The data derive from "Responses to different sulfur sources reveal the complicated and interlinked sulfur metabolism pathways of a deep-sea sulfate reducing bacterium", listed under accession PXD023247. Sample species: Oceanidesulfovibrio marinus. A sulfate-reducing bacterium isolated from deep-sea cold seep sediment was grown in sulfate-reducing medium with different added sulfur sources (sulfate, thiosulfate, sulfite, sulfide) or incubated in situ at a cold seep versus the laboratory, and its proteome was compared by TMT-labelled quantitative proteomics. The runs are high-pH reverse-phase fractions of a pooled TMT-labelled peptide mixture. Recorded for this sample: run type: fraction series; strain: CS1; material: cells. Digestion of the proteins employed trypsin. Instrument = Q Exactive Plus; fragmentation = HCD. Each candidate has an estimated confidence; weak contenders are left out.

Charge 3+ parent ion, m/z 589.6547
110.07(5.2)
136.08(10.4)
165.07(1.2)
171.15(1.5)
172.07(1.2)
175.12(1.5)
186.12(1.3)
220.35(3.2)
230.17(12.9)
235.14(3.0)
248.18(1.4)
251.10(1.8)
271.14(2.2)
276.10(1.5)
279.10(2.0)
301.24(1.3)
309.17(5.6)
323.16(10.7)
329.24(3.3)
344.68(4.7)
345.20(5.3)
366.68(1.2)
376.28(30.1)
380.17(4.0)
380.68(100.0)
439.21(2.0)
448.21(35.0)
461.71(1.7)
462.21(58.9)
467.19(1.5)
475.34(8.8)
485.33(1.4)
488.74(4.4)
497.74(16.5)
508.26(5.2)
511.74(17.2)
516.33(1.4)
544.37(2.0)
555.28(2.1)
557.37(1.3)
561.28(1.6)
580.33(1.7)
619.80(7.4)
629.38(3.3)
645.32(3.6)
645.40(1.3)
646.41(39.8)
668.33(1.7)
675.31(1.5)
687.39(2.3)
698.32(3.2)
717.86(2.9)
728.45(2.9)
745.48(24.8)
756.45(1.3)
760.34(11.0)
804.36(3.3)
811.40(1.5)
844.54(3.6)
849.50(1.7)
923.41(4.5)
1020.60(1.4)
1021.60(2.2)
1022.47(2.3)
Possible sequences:
1. [TMT6plex]-DYHDYVVGNVK[TMT6plex], probability 0.99
Modified residues: a TMT 6/10/11-plex tag on the N-terminus and a TMT 6/10/11-plex tag on K11 | Molecular formula: C75[13C]8H125N17[15N]2O23 | Theoretical neutral mass: 1765.9405 Da | Bond coverage: 9 of 10 | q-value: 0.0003 | Neutral mass: 1765.942 Da
Peak labels:
110.07(5.2) <H immonium>
136.08(10.4) <Y immonium>
165.07(1.2) <unassigned>
171.15(1.5) <unassigned>
172.07(1.2) <internal GN>
175.12(1.5) <unassigned>
186.12(1.3) <unassigned>
220.35(3.2) <unassigned>
230.17(12.9) <intact tag>
235.14(3.0) <unassigned>
248.18(1.4) <unassigned>
251.10(1.8) <internal DY-CO>
271.14(2.2) <internal VGN>
276.10(1.5) <unassigned>
279.10(2.0) <internal DY>
301.24(1.3) <unassigned>
309.17(5.6) <unassigned>
323.16(10.7) <b3++>
329.24(3.3) <unassigned>
344.68(4.7) <unassigned>
345.20(5.3) <b1+>
366.68(1.2) <unassigned>
376.28(30.1) <y1+>
380.17(4.0) <unassigned>
380.68(100.0) <b4++>
439.21(2.0) <unassigned>
448.21(35.0) <unassigned>
461.71(1.7) <unassigned>
462.21(58.9) <b5++>
467.19(1.5) <unassigned>
475.34(8.8) <y2+>
485.33(1.4) <unassigned>
488.74(4.4) <unassigned>
497.74(16.5) <unassigned>
508.26(5.2) <b2+>
511.74(17.2) <b6++>
516.33(1.4) <unassigned>
544.37(2.0) <unassigned>
555.28(2.1) <unassigned>
557.37(1.3) <unassigned>
561.28(1.6) <b7++>
580.33(1.7) <unassigned>
619.80(7.4) <unassigned>
629.38(3.3) <y4-NH3+>
645.32(3.6) <b3+>
645.40(1.3) <unassigned>
646.41(39.8) <y4+>
668.33(1.7) <unassigned>
675.31(1.5) <unassigned>
687.39(2.3) <unassigned>
698.32(3.2) <unassigned>
717.86(2.9) <unassigned>
728.45(2.9) <y5-NH3+>
745.48(24.8) <y5+>
756.45(1.3) <unassigned>
760.34(11.0) <b4+>
804.36(3.3) <unassigned>
811.40(1.5) <unassigned>
844.54(3.6) <y6+>
849.50(1.7) <unassigned>
923.41(4.5) <b5+>
1020.60(1.4) <unassigned>
1021.60(2.2) <unassigned>
1022.47(2.3) <b6+>